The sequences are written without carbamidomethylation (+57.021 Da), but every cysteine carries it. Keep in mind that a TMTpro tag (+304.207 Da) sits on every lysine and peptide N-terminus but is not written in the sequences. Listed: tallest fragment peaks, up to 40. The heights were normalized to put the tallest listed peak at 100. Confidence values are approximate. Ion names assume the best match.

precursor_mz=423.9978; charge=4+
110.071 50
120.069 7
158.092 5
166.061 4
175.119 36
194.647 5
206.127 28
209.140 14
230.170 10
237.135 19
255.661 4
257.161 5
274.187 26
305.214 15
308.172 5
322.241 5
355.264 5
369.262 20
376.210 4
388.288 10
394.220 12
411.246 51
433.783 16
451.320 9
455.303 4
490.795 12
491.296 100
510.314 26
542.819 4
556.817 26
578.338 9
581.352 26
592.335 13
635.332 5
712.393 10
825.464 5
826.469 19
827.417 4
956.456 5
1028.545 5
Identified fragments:
H immonium	110.071
y1-NH3+	158.092
y1+	175.119
y3++	206.127
int VH-CO	209.140
int VH	237.135
y4++	255.661
y2-NH3+	257.161
y2+	274.187
tag ion	305.214
int AVH	308.172
b1++	369.262
y3-NH3+	394.220
y3+	411.246
b2++	433.783
b3++	491.296
y4+	510.314
b4++	556.817
y5+	581.352
b5++	592.335
y6+	712.393
y7+	827.417
y8+	956.456
Candidate sequences: {"KEDMAVHVR": "99%"}
PTMs: only the fixed ones | Molecular formula: C61[13C]14H127N17[15N]4O20S | Precursor error: -1.0 ppm | Order not fixed by the main ion series: none

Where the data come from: Derived from Homo sapiens. The study asks how a gain-of-function mutation in the ubiquitin ligase adaptor KLHL24 causes heart failure. It compares patient-derived induced pluripotent stem cell cardiomyocytes carrying the mutation with gene-repaired isogenic controls by TMT proteomics, and patient left ventricle tissue with control tissue by label-free proteomics. The peptides result from digestion with trypsin. Instrument and fragmentation method: Orbitrap Exploris 480, HCD.